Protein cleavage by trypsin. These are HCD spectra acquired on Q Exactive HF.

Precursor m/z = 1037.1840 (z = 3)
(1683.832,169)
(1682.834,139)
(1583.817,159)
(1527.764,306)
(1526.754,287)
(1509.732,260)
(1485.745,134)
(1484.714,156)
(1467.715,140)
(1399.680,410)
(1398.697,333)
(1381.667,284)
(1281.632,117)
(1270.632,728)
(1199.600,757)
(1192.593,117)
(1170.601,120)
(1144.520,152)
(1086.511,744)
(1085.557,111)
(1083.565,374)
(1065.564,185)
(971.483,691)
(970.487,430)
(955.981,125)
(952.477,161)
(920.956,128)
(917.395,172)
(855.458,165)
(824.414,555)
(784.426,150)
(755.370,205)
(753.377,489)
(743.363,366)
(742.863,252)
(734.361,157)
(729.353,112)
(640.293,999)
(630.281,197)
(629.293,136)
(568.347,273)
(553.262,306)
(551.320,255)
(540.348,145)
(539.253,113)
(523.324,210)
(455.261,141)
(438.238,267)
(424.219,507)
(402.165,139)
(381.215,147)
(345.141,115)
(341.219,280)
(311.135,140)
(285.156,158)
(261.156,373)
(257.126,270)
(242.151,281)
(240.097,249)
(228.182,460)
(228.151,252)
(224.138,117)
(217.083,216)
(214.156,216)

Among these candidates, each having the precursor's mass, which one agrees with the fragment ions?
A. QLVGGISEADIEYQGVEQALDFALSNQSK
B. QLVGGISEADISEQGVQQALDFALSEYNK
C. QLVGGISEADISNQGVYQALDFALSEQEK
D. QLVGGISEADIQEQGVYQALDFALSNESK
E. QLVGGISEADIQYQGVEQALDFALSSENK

It is B, QLVGGISEADISEQGVQQALDFALSEYNK.

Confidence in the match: 99%
Marked peaks: 214.156: a2 | 217.083: int(SE) | 224.138: b2-H2O | 242.151: b2 | 257.126: int(QQ) | 261.156: y2 | 285.156: int(QGV) | 341.219: b3 | 345.141: int(SEQ) | 381.215: b4-NH3 | 402.165: int(SEQG) | 424.219: y3 | 438.238: b5-NH3 | 455.261: b5 | 540.348: a6 | 551.320: b6-NH3 | 553.262: y4 | 568.347: b6 | 640.293: y5 | 753.377: y6 | 755.370: y13-NH3²⁺ | 784.426: b8 | 824.414: y7 | 855.458: b9 | 952.477: b10-H2O | 970.487: b10 | 971.483: y8 | 1065.564: b11-H2O | 1083.565: b11 | 1086.511: y9 | 1170.601: b12 | 1199.600: y10 | 1270.632: y11 | 1281.632: b13-H2O | 1381.667: y12-NH3 | 1398.697: y12 | 1467.715: b15-NH3 | 1484.714: b15 | 1509.732: y13-NH3 | 1526.754: y13 | 1527.764: y13 isotope | 1682.834: y15 | 1683.832: y15 isotope